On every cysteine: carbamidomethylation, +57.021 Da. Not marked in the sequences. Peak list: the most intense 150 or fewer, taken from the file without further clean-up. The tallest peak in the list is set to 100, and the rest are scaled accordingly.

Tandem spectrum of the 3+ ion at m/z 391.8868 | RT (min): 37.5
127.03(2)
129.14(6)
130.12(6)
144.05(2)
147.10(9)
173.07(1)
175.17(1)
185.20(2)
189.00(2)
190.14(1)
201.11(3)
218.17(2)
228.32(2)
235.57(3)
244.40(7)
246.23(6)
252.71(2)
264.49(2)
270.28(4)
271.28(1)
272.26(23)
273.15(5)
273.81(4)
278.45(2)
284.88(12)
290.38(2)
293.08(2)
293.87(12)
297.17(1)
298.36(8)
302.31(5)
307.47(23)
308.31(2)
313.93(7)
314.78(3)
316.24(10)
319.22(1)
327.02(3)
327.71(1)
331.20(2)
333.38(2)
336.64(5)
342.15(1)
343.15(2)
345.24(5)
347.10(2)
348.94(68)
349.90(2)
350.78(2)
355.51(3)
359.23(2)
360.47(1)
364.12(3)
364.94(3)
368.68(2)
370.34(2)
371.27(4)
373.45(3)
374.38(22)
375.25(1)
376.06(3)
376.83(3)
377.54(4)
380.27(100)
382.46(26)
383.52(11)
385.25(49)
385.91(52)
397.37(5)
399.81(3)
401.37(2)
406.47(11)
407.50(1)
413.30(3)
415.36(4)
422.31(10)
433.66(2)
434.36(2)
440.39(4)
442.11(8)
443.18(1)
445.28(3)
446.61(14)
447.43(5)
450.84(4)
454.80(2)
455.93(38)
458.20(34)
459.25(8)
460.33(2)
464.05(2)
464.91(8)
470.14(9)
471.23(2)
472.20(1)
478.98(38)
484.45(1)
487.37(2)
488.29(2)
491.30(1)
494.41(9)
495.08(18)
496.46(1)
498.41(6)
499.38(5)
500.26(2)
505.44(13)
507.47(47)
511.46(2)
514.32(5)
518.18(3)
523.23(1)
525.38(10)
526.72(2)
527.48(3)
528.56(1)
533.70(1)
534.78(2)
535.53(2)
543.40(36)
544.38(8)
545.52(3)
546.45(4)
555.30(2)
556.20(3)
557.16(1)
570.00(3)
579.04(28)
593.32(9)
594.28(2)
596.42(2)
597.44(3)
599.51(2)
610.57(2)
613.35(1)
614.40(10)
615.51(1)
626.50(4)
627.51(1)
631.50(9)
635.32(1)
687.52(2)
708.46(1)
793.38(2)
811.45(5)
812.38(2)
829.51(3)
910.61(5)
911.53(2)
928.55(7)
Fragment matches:
- y1, 147.10
- y2, 246.23
- y3, 345.24
- y5, 543.40
- y5 2+, 272.26
- y7, 687.52
- y8 2+, 422.31
- y9 2+, 478.98
- y10 2+, 507.47
- b3, 331.20
- b6, 631.50
- b8, 829.51
- b9, 928.55
- y5-H2O, 525.38
- b8-H2O 2+, 406.47
- b9-H2O 2+, 455.93
- b10-H2O 2+, 505.44
- precursor-H2O 3+, 385.91
Best candidate: CGLRGSPTVVK, 99%
Modifications: only the fixed ones
Precursor error: +4.2 ppm
Explained intensity: 29%
Bonds covered: 8 of 10
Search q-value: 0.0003
Order taken from the database: G5-S6, P7-T8

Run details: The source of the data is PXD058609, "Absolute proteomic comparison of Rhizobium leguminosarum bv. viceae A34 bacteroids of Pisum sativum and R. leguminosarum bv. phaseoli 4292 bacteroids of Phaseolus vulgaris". Experimental condition: material: root nodule bacteroids. enzyme=trypsin. Acquisition details: instrument LTQ Orbitrap, fragmentation CID. MS2 resolution: low (0.5 m/z tolerance).